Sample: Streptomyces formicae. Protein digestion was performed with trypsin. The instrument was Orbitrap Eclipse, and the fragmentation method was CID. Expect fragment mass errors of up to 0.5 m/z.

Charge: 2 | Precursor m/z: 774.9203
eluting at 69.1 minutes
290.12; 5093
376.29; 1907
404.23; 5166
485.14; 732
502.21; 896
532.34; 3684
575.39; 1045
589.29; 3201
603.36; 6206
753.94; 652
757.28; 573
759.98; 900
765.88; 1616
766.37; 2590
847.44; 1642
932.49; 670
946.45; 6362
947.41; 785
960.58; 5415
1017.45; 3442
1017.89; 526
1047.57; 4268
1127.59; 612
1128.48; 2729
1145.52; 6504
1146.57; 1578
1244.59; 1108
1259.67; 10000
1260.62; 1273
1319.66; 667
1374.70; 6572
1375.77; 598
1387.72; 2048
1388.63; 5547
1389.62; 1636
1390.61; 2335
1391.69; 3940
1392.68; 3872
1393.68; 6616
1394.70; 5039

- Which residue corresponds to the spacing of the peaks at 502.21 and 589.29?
  The gap is 87.08, which matches serine (S), residue mass 87.03.

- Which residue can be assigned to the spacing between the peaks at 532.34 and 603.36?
  The observed gap, 71.02, agrees with the residue mass of alanine (A), 71.04.

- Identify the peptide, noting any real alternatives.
  [+304.2071]-VQAPFISPDDR 99%

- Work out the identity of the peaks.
    290.12 y2
  376.29 a1
  404.23 b1
  485.14 y4-NH3
  502.21 y4
  532.34 b2
  575.39 a3
  589.29 y5
  603.36 b3
  765.88 precursor-H2O++
  847.44 b5
  932.49 a6
  946.45 y8
  947.41 y8 iso1
  960.58 b6
  1017.45 y9
  1047.57 b7
  1128.48 y10-NH3
  1145.52 y10
  1146.57 y10 iso1
  1259.67 b9
  1260.62 b9 iso1
  1374.70 b10
  1375.77 b10 iso1